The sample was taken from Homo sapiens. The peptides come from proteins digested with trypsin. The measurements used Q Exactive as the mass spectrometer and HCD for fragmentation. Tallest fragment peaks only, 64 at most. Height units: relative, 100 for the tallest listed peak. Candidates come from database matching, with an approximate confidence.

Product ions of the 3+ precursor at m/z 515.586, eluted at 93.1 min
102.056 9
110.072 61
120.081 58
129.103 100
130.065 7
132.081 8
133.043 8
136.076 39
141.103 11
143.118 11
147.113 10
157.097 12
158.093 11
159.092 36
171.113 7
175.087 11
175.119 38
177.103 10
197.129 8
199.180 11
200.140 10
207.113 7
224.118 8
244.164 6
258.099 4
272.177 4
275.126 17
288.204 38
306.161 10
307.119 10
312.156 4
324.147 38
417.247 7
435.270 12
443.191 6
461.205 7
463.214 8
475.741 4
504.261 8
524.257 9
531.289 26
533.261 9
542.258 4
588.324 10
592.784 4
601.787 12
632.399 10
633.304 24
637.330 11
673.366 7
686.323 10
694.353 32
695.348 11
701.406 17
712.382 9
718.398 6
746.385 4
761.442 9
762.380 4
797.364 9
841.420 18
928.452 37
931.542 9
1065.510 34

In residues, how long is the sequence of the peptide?
It contains 11 residues.

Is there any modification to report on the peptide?
Yes, report carbamylation on the N-terminus.

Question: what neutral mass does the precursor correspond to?
With 1.00728 as the proton mass, (m/z − 1.00728) × 3 = 1543.736 Da.

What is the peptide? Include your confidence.
#1 [Carbamyl]-IWHHSFYNELR: very likely, 85%
#2 anything else: long shot, 15%

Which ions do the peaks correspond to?
imm(E) 102.056; imm(H) 110.072; imm(F) 120.081; a1 129.103; imm(Y) 136.076; b1 157.097; y1-NH3 158.093; imm(W) 159.092; y1 175.119; internal HH 275.126; y2 288.204; internal WH 324.147; y3 417.247; internal WHH 461.205; y8-H2O 2+ 524.257; y4 531.289; y8 2+ 533.261; y9-H2O 2+ 592.784; y9 2+ 601.787; b5-H2O 686.323; y5 694.353; y6 841.420; y7 928.452; y8 1065.510

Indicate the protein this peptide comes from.
Actin, aortic smooth muscle (ACTA2, P62736), residues 87 to 97; number of other genes with the same peptide: 1.

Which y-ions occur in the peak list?
y1, y2, y3, y4, y5, y6, y7, y8 and y9.